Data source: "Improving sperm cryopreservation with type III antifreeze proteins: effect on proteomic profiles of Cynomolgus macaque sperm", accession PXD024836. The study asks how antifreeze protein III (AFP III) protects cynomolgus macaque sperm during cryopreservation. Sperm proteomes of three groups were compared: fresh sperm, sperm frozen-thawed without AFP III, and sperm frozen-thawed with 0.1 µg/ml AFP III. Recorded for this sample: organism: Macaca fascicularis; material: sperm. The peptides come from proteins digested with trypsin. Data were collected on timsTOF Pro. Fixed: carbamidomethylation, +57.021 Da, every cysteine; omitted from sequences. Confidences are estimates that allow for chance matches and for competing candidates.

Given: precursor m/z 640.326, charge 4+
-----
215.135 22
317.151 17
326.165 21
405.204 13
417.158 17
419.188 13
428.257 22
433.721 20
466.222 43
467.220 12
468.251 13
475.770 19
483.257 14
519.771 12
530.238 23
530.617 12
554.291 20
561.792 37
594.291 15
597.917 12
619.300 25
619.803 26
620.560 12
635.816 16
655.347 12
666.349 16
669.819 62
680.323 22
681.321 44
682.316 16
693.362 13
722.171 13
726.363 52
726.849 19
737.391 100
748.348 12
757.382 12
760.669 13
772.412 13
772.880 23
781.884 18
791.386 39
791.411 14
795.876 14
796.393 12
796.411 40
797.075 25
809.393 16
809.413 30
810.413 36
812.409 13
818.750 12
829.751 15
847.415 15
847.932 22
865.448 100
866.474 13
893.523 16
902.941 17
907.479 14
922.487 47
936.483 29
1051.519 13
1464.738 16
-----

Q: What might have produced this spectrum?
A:
* ATVRPPDQLELTDAELKEEFTR (99%)

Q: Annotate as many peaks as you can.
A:
* 215.135 = internal-LT
* 405.204 = y6++
* 417.158 = internal-TDAE
* 428.257 = b4
* 554.291 = b10++
* 561.792 = y9++
* 619.300 = y10++
* 619.803 = y10++ isotope
* 635.816 = precursor-H2O++++
* 669.819 = y11++
* 680.323 = internal-PPDQLE
* 681.321 = y5
* 726.363 = y12++
* 737.391 = b7
* 781.884 = y13-H2O++
* 791.411 = y6-H2O
* 809.413 = y6
* 810.413 = b15-NH3++
* 829.751 = y21+++
* 847.415 = y14++
* 865.448 = b8
* 902.941 = y15-NH3++
* 922.487 = y7
* 1051.519 = y8

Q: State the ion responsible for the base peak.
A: The peak at m/z 737.391 is the ion b7, which here means the first 7 residues (ATVRPPD), charge 1+.

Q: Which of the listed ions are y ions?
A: y5, y6, y7, y8, y9, y10, y11, y12, y14 and y21.